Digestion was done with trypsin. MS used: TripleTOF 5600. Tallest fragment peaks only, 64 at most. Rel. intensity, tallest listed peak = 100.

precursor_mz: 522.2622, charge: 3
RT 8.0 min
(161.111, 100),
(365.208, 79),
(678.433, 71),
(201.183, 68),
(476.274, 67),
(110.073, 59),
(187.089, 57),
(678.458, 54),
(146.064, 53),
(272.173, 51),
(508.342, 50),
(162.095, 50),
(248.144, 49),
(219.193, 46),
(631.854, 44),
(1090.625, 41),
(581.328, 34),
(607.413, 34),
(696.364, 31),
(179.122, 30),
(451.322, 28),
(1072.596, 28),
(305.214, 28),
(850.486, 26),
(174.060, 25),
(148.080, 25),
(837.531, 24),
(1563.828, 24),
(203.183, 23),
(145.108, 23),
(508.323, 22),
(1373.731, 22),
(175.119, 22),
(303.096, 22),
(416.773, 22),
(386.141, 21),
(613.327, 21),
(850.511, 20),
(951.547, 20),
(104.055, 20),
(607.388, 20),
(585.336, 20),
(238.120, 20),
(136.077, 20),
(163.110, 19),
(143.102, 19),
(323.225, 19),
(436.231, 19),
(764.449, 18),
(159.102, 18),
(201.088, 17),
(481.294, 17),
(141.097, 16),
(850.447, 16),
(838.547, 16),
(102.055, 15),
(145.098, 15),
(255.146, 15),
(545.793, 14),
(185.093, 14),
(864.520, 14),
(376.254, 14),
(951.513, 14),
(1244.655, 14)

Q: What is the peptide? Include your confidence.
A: (ac)-METAEEQK(itraq8)PR
How sure: confident, 99%

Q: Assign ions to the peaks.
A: 175.119 y1, 272.173 y2, 416.773 y4^2, 481.294 y5^2, 1090.625 y6, 581.328 y7^2, 631.854 y8^2, 696.364 y9^2, 174.060 b1, 303.096 b2, 255.146 y2-NH3, 1072.596 y6-H2O, 1373.731 y9-H2O, 386.141 b3-H2O, 146.064 a1, 102.055 E immonium, 104.055 M immonium, 305.214 whole tag

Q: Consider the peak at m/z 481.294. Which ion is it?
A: mz=481.294; ion=y5^2; description=the last 5 residues (EQKPR), charge 2+

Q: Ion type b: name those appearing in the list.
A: b1 and b2.

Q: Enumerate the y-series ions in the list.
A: y1, y2, y4, y5, y6, y7, y8 and y9.

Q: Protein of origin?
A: Thioredoxin domain-containing protein (Ahy_A10g050952, A0A445BAY6), residues 1 to 10.